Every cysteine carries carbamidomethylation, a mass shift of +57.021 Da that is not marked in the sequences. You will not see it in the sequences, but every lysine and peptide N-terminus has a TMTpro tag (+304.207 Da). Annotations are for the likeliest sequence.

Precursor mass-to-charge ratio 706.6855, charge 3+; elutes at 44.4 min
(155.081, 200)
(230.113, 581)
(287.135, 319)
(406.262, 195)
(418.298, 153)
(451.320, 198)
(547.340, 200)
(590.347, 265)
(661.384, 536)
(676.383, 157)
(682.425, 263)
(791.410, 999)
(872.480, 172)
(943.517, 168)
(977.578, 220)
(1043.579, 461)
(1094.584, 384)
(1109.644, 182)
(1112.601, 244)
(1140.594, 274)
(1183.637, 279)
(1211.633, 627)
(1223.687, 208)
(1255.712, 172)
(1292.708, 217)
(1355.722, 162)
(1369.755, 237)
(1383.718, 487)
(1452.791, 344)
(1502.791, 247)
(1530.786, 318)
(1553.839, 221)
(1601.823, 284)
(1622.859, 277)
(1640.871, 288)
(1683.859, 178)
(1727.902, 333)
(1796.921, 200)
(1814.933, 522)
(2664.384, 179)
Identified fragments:
  230.11 y2
  1383.72 b7
  287.14 y3
  1530.79 b8
  1601.82 b9
  1502.79 a8
  1223.69 b6
  1109.64 b5
  1355.72 a7
Possible sequences:
1. AADKDNCFATEGPN (firm)
Mods: only the fixed ones
Molecular formula: C77[13C]14H142N20[15N]4O31S
Calculated mass: 2117.0345 Da
Cleavages seen: 7 of 13
Cleavage: one end was not made by the enzyme
Order not shown by the fragments: A1-D5, T10-E11, P13-N14

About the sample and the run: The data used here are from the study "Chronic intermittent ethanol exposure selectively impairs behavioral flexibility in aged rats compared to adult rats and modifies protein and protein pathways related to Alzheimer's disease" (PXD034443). Sampled organism(s): Rattus norvegicus. Recorded for this sample: material: hippocampus; time: aged (70 weeks old at start); tmt mix: ethanol gavage and water gavage rats; fraction: 19. Peptides were generated by digestion with trypsin. Instrument used: Q Exactive HF.